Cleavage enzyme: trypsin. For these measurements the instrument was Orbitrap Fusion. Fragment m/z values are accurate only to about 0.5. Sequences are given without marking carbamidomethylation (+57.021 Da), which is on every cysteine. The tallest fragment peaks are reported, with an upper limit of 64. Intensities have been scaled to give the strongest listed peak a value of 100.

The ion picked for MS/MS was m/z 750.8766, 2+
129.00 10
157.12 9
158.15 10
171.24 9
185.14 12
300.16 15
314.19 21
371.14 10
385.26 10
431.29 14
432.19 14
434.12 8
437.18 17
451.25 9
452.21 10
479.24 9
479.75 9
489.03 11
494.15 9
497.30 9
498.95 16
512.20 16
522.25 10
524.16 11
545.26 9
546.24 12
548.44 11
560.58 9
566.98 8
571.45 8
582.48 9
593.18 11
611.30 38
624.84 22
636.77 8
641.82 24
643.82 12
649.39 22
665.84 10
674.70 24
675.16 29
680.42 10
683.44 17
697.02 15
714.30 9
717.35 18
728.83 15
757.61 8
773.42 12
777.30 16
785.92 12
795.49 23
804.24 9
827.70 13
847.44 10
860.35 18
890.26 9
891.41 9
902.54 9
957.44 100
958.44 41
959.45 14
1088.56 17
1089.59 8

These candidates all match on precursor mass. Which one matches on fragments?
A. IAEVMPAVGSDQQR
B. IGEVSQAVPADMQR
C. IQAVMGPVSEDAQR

Option A: IAEVMPAVGSDQQR.

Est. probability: 99%
Fragment assignments: 157.12 = a2 or y1-H2O | 158.15 = y1-NH3 | 185.14 = b2 | 314.19 = b3 | 385.26 = a4 | 431.29 = y3 | 479.24 = y9^2 | 546.24 = y4 | 860.35 = y8 | 957.44 = y9 | 958.44 = y9 M+1 | 1088.56 = y10 | 1089.59 = y10 M+1